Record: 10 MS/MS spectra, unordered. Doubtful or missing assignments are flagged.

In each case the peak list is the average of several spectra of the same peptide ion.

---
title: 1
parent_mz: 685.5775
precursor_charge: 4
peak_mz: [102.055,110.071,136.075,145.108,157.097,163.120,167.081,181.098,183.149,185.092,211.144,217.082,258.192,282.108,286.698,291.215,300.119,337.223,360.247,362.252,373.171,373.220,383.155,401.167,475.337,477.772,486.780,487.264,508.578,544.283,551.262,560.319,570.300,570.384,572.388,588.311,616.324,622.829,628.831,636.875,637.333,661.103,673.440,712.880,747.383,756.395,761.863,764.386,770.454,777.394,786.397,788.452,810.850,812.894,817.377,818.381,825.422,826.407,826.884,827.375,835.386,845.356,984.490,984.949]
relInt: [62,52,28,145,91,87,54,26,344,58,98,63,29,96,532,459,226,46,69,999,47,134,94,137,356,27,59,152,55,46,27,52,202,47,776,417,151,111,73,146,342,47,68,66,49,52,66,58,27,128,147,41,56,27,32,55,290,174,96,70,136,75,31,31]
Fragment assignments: {"291.22": "y1+ +K(itraq4)", "362.25": "y2+ +A", "475.34": "y3+ +I", "572.39": "y4+ +P", "286.70": "y4++", "673.44": "y5+ +T", "337.22": "y5++", "788.45": "y6+ +D", "486.78": "y8++ +PS", "258.19": "b1+ +(itraq4)-L", "373.22": "b2+ +D", "487.26": "b3+ +N", "588.31": "b4+ +T", "756.40": "b6+ +PA", "770.45": "y6-H2O+", "477.77": "y8-H2O++", "570.30": "b4-H2O+", "825.42": "b7-H3PO4+", "810.85": "b13-H2O++", "835.39": "b14-H3PO4++", "984.95": "b17-H3PO4++", "560.32": "a4+", "157.10": "int PS-CO", "167.08": "int PS-H2O", "183.15": "int PI-CO", "185.09": "int PS", "211.14": "int PI", "217.08": "int DT", "282.11": "int PSD-H2O", "300.12": "int PSD", "401.17": "int PSDT", "102.06": "imm(E)", "145.11": "cleaved tag"}
Leading candidate: (itraq4)-LDNTPAS(ph)PPRS(ph)PTEPSDTPIAK(itraq4)
Reliability: moderate
Other contenders: (itraq4)-LDNTPASPPRS(ph)PT(ph)EPSDTPIAK(itraq4) [very low]; (itraq4)-LDNTPAS(ph)PPRSPT(ph)EPSDTPIAK(itraq4) [very low]
These differ only in where the modification sits.
Protein's organism: Mus musculus

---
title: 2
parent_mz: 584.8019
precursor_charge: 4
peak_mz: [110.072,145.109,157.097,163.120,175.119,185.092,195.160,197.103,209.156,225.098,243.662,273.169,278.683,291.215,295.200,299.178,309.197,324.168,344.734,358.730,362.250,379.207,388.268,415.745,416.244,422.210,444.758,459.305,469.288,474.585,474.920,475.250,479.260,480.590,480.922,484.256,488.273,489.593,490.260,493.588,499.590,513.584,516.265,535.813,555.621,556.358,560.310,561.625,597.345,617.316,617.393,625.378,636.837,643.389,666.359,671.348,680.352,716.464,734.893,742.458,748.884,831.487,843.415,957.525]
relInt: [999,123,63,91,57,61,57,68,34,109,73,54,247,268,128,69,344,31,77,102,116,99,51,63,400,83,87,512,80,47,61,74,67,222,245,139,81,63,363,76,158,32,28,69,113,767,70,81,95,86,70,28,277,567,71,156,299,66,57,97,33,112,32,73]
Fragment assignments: {"291.22": "y1+ +K(itraq4)", "362.25": "y2+ +A", "459.31": "y3+ +P", "556.36": "y4+ +P", "278.68": "y4++", "643.39": "y5+ +S", "742.46": "y6+ +V", "209.16": "b1++ +(itraq4)-K(itraq4)", "309.20": "b3++ +AE", "358.73": "b4++ +V", "831.49": "b5+ +D", "416.24": "b5++", "444.76": "b6++ +G", "625.38": "y5-H2O+", "957.53": "b7-H3PO4+", "535.81": "b8-H3PO4++", "636.84": "b10-H3PO4++", "680.35": "b11-H3PO4++", "748.88": "b12-H3PO4++", "560.31": "p-H3PO4++++", "157.10": "int SP-CO", "185.09": "int SP", "197.10": "int SH-CO", "225.10": "int SH", "324.17": "int SHV", "110.07": "imm(H)", "145.11": "cleaved tag"}
Leading candidate: (itraq4)-K(itraq4)AEVDGS(ph)LSDSHVSPPAK(itraq4)
Reliability: low
Other contenders: (itraq4)-K(itraq4)AEVDGSLS(ph)DSHVSPPAK(itraq4) [very low]
These differ only in where the modification sits.

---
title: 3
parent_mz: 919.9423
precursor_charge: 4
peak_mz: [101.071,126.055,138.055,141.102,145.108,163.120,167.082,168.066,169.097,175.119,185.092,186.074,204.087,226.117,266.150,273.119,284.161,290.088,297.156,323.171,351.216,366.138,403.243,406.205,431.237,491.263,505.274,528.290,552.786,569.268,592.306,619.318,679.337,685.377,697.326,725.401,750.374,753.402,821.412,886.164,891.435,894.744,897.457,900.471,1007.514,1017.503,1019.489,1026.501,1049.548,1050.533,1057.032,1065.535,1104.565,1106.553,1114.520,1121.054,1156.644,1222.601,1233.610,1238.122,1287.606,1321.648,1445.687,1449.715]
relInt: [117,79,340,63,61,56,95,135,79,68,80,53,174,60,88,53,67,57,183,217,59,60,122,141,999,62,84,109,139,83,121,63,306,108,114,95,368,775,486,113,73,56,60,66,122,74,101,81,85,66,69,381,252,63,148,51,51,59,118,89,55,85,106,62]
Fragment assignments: {"175.12": "y1+ +R", "406.21": "y4+ +GSS", "505.27": "y5+ +V", "592.31": "y6+ +S", "679.34": "y7+ +S", "750.37": "y8+ +A", "821.41": "y9+ +A", "1007.51": "y11+ +SV", "1104.57": "y12+ +P", "552.79": "y12++", "1233.61": "y13+ +E", "1445.69": "y15+ +PD", "1114.52": "y22++", "431.24": "b3+ +(itraq4)-TGQ", "528.29": "b4+ +P", "753.40": "b6+ +PQ", "1049.55": "b9+ +PAQ", "1449.72": "b13+", "900.47": "b16++ +PPR", "1065.54": "y22-H3PO4++", "1238.12": "b23-H3PO4++", "403.24": "a3+", "725.40": "a6+", "141.10": "int PA-CO", "167.08": "int PS-H2O", "169.10": "int PA", "185.09": "int PS", "226.12": "int QP", "266.15": "int PPA", "273.12": "int QSG", "284.16": "int PSV", "297.16": "int QPA", "323.17": "int QPP", "351.22": "int PPR", "491.26": "int PPQPA", "569.27": "int PAQSGQ", "619.32": "int PPQPAQ", "101.07": "imm(Q)", "145.11": "cleaved tag"}
Leading candidate: (itraq4)-TGQPPQPAQSGQQPPRPPAS(ph)PDEPSVAASSVGSSR
Reliability: very high
Cleavages seen: 17 of 34; Protein's organism: Mus musculus

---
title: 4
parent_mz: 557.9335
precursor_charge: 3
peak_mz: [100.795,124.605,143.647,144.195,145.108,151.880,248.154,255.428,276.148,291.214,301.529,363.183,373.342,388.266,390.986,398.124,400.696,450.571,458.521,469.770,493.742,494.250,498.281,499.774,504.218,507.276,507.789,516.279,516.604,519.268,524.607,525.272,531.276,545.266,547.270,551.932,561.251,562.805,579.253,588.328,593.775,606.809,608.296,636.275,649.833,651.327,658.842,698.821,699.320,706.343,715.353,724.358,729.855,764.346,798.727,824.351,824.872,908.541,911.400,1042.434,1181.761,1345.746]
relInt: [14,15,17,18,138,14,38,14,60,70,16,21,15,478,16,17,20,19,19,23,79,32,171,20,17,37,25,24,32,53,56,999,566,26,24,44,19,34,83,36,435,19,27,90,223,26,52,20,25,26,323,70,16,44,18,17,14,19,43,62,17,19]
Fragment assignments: {"291.21": "y1+ +K(itraq4)", "388.27": "y2+ +P", "547.27": "y8++", "698.82": "y11++ +SSE", "276.15": "b1+ +(itraq4)-M", "363.18": "b2+ +S", "579.25": "b4+ +SE", "636.28": "b5+ +G", "493.74": "b8++ +PPR", "588.33": "y4-H3PO4+", "469.77": "y7-H3PO4++", "498.28": "y8-H3PO4++", "562.81": "y9-H3PO4++", "649.83": "y11-H3PO4++", "593.78": "b10-H3PO4++", "248.15": "a1+", "525.27": "p-H3PO4+++", "551.93": "p-H2O+++", "145.11": "cleaved tag", "494.25": "b8++ isotope", "699.32": "y11++ isotope"}
Leading candidate: (itraq4)-MSSEGPPRMS(ph)PK(itraq4)
Reliability: high
Cleavages seen: 7 of 11

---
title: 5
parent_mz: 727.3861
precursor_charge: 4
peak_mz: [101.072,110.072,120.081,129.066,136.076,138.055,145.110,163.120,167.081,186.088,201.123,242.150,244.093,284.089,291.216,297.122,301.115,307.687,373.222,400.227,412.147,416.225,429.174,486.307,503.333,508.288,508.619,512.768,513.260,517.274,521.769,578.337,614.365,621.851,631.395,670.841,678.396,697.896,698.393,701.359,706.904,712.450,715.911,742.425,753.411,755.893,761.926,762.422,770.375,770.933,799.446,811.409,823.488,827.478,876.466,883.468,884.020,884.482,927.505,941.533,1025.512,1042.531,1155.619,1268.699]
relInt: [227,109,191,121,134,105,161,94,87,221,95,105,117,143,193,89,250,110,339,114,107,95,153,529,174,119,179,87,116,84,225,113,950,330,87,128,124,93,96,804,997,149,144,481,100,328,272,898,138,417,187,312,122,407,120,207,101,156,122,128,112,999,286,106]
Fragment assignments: {"416.23": "y4+", "517.27": "y5+ +T", "701.36": "y7+ +PS", "670.84": "y11++", "755.89": "y13++ +GL", "876.47": "y15++ +LQ", "373.22": "b2+ +(itraq4)-LD", "486.31": "b3+ +L", "614.37": "b4+ +Q", "742.43": "b5+ +Q", "799.45": "b6+ +G", "927.51": "b7+ +Q", "1042.53": "b8+ +D", "1155.62": "b9+ +L", "1268.70": "b10+ +L", "770.38": "y8-H3PO4+", "883.47": "y9-H3PO4+", "578.34": "y10-H3PO4++", "621.85": "y11-H3PO4++", "678.40": "y12-H3PO4++", "706.90": "y13-H3PO4++", "770.93": "y14-H3PO4++", "811.41": "y14-NH3++", "827.48": "y15-H3PO4++", "884.02": "y16-H3PO4++", "941.53": "y17-H3PO4++", "1025.51": "b8-NH3+", "186.09": "int QG", "201.12": "int LS", "242.15": "int LQ", "244.09": "int QD", "301.12": "int GQD", "429.17": "int QGQD", "101.07": "imm(Q)", "145.11": "cleaved tag", "884.48": "y9-H3PO4+ isotope"}
Leading candidate: (itraq4)-LDLQQGQDLLQGLSK(itraq4)LS(ph)PSTSGPR
Reliability: very high
Cleavages seen: 14 of 23; Protein's organism: Mus musculus

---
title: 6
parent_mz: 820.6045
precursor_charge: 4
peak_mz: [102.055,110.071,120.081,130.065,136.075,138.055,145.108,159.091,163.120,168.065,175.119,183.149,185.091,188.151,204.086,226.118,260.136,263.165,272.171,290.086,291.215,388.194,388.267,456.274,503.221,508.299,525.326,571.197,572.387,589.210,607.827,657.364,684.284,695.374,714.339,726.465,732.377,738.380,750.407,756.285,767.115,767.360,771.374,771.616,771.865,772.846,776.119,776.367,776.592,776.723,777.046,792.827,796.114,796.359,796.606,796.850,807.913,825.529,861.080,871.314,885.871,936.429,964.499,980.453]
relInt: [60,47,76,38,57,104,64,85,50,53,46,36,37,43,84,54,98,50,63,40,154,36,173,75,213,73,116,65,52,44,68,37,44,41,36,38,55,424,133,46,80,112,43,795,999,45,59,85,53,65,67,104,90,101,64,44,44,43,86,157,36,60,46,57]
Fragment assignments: {"175.12": "y1+ +R", "272.17": "y2+ +P", "525.33": "y4+ +PR", "263.17": "y4++", "456.27": "y8++", "607.83": "y11++ +SSE", "657.36": "y12++ +V", "750.41": "y13++ +W", "807.91": "y14++ +D", "964.50": "y17++ +ALE", "738.38": "y19+++ +ER", "776.72": "y20+++ +D", "260.14": "b1+ +(itraq4)-D", "388.19": "b2+ +Q", "503.22": "b3+ +D", "508.30": "y4-NH3+", "796.11": "p-H3PO4++++", "102.06": "imm(E)", "159.09": "imm(W)", "145.11": "cleaved tag", "777.05": "y20+++ isotope", "796.36": "p-H3PO4++++ isotope", "796.61": "p-H3PO4++++ 2nd isotope", "796.85": "p-H3PO4++++ 3rd isotope"}
Leading candidate: (itraq4)-DQDS(ph)S(ph)DDERALEDWVSSETTALPRPR
Reliability: very high
Cleavages seen: 14 of 25; Protein's organism: Mus musculus

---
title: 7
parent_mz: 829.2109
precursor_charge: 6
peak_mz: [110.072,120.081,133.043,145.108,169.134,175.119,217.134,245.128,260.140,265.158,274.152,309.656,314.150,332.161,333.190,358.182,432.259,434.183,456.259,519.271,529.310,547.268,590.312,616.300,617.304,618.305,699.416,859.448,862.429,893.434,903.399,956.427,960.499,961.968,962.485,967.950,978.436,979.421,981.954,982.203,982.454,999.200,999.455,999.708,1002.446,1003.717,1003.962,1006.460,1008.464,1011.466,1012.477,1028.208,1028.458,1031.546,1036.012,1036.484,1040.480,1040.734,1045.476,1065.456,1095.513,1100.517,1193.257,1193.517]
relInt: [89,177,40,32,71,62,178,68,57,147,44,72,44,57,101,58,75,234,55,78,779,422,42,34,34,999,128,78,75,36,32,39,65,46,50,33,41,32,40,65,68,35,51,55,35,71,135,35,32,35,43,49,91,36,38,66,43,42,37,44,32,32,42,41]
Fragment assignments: {"175.12": "y1+ +R", "333.19": "y3+ +TG", "432.26": "y4+ +V", "529.31": "y5+ +P", "265.16": "y5++", "699.42": "y7+ +GL", "859.45": "y8+ +C(cam)", "960.50": "y9+ +T", "1031.55": "y10+ +A", "903.40": "y23+++", "274.15": "b1+ +(itraq4)-E", "434.18": "b2+ +C(cam)", "547.27": "b3+ +L", "618.31": "b4+ +A", "862.43": "b6+ +PF", "961.97": "y18-H3PO4++", "1002.45": "y18-NH3++", "519.27": "a3+", "590.31": "a4+", "217.13": "int PF-CO", "245.13": "int PF", "314.15": "int PFS-H2O", "332.16": "int PFS", "110.07": "imm(H)", "120.08": "imm(F)", "133.04": "imm(C(cam))", "145.11": "cleaved tag", "962.49": "y18-H3PO4++ isotope"}
Leading candidate: (itraq4)-EC(cam)LAPFSGGSFFEHEGRPLC(cam)ENHFHAQRGS(ph)LC(cam)ATC(cam)GLPVTGR
Reliability: moderate
Other contenders: (itraq4)-EC(cam)LAPFSGGS(ph)FFEHEGRPLC(cam)ENHFHAQRGSLC(cam)ATC(cam)GLPVTGR [very low]; (itraq4)-EC(cam)LAPFS(ph)GGSFFEHEGRPLC(cam)ENHFHAQRGSLC(cam)ATC(cam)GLPVTGR [very low]
These differ only in where the modification sits.
Protein's organism: Mus musculus

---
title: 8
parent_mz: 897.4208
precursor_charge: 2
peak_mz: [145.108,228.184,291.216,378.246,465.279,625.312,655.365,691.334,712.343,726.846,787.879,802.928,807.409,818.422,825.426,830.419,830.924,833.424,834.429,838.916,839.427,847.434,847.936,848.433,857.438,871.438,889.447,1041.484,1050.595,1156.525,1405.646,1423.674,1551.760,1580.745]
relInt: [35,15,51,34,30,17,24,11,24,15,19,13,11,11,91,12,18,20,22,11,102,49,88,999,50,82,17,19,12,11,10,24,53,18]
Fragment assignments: {"291.22": "y1+ +K(itraq4)", "378.25": "y2+ +S", "465.28": "y3+ +S", "625.31": "y4+ +C(cam)", "712.34": "y5+ +S", "825.43": "y6+ +L", "1156.53": "y9+ +DTD", "807.41": "y6-H2O+", "691.33": "y11-H3PO4++", "726.85": "y12-H3PO4++", "655.37": "b5-H3PO4+", "871.44": "b7-H3PO4+", "1405.65": "b12-H3PO4+", "848.43": "p-H3PO4++", "145.11": "cleaved tag"}
Leading candidate: (itraq4)-VAS(ph)RDTDLSC(cam)SSK(itraq4)
Reliability: very high
Cleavages seen: 7 of 12; Protein's organism: Mus musculus

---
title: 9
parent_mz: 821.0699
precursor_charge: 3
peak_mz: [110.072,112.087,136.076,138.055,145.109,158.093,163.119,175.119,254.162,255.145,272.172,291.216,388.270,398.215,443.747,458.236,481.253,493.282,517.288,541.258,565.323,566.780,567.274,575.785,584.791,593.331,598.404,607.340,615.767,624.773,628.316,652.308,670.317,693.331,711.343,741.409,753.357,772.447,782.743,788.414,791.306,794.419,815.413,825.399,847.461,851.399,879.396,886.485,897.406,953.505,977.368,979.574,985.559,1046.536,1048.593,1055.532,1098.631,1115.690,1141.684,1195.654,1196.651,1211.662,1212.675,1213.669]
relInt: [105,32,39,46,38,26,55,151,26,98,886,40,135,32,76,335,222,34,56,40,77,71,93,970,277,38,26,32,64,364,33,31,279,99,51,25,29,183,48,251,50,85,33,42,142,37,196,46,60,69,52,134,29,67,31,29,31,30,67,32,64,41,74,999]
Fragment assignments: {"175.12": "y1+ +R", "272.17": "y2+ +P", "458.24": "y4+ +GE", "670.32": "y6+ +PD", "624.77": "y11++", "517.29": "b3+ +(itraq4)-RSE", "886.49": "b7+", "443.75": "b7++", "985.56": "b8+ +V", "493.28": "b8++", "1098.63": "b9+ +L", "1213.67": "b10+ +D", "607.34": "b10++", "158.09": "y1-NH3+", "254.16": "y2-H2O+", "255.15": "y2-NH3+", "652.31": "y6-H2O+", "753.36": "y7-H3PO4+", "575.79": "y11-H3PO4++", "615.77": "y11-H2O++", "628.32": "b5-NH3+", "741.41": "b6-NH3+", "1195.65": "b10-H2O+", "1196.65": "b10-NH3+", "847.46": "b15-H3PO4++", "953.51": "b17-H3PO4++", "1046.54": "b19-H3PO4++", "788.41": "p-H3PO4+++", "398.22": "int PGSR", "112.09": "imm(R-NH3)", "145.11": "cleaved tag"}
Leading candidate: (itraq4)-RSEGALQVLDPGSRT(ph)PDGEPR
Reliability: high
Other contenders: (itraq4)-RSEGALQVLDPGS(ph)RTPDGEPR [very low]
These differ only in where the modification sits.
Cleavages seen: 9 of 20; Protein's organism: Mus musculus

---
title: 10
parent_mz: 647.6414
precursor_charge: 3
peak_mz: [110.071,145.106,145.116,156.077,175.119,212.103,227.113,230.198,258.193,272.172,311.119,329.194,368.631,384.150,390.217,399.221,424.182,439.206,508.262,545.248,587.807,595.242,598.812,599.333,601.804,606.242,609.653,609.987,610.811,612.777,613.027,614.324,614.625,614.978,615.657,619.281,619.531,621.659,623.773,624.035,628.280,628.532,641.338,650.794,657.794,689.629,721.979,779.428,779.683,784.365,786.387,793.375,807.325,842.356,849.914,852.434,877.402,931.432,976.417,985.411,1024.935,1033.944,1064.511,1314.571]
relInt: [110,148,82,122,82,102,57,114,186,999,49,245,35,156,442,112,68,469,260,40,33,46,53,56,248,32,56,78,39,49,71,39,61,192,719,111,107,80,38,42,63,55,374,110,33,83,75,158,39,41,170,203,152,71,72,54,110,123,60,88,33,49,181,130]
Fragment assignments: {"175.12": "y1+ +R", "272.17": "y2+ +P", "877.40": "y8+", "439.21": "y8++", "545.25": "y10++ +PD", "650.79": "y12++ +PN", "258.19": "b1+ +(itraq4)-L", "641.34": "b5+", "852.43": "b7+ +PN", "1064.51": "b9+ +PD", "779.43": "y8-H3PO4+", "390.22": "y8-H3PO4++", "601.80": "y12-H3PO4++", "793.38": "y16-H3PO4++", "786.39": "b15-H3PO4++", "230.20": "a1+", "614.98": "p-H3PO4+++", "212.10": "int PN", "384.15": "int PNGD", "424.18": "int DPNP", "595.24": "int PNGDPN", "606.24": "int PGGRGT(ph)", "145.11": "cleaved tag"}
Leading candidate: (itraq4)-LPNGDPNPDPGGRGT(ph)PR
Reliability: high
Cleavages seen: 6 of 16; Protein's organism: Mus musculus

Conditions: Organism(s): Mus musculus. Which fragmentation method? HCD.